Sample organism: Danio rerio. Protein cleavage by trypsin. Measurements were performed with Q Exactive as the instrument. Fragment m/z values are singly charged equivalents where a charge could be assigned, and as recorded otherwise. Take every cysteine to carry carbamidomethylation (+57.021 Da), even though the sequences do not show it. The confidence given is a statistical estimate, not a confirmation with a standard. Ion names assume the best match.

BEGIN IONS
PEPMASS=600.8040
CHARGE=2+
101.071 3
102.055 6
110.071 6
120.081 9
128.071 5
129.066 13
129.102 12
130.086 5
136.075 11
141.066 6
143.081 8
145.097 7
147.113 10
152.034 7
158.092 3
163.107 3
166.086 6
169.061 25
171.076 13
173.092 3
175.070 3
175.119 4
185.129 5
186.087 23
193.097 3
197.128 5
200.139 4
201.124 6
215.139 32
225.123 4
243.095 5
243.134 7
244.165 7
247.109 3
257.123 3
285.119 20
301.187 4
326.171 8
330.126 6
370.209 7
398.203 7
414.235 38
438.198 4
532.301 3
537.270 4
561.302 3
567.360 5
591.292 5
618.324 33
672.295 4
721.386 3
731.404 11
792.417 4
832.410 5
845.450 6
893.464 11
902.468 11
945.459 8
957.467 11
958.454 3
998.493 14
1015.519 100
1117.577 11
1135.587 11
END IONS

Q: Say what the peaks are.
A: imm(Q) 101.071, imm(F) 120.081, y1-H2O 129.102, y1-NH3 130.086, internal P(ox)G-CO 143.081, y1 147.113, a2 158.092, b2-NH3 169.061, internal P(ox)G 171.076, b2 186.087, y2 244.165, internal P(ox)GN 285.119, y3 301.187, internal P(ox)GNI 398.203, y4 414.235, y5 561.302, y6 618.324, y7 731.404, y8 845.450, y9 902.468, y10-NH3 998.493, y10 1015.519

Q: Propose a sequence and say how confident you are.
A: GQP(ox)GNIGFP(ox)GPK
Estimated probability: 90%

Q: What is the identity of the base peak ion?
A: The ion at m/z 1015.519 is y10, corresponding to the last 10 residues (PGNIGFPGPK), charge 1+.

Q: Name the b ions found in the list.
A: b2.

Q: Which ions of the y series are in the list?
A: y1, y2, y3, y4, y5, y6, y7, y8, y9 and y10.

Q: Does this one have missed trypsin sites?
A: None were missed.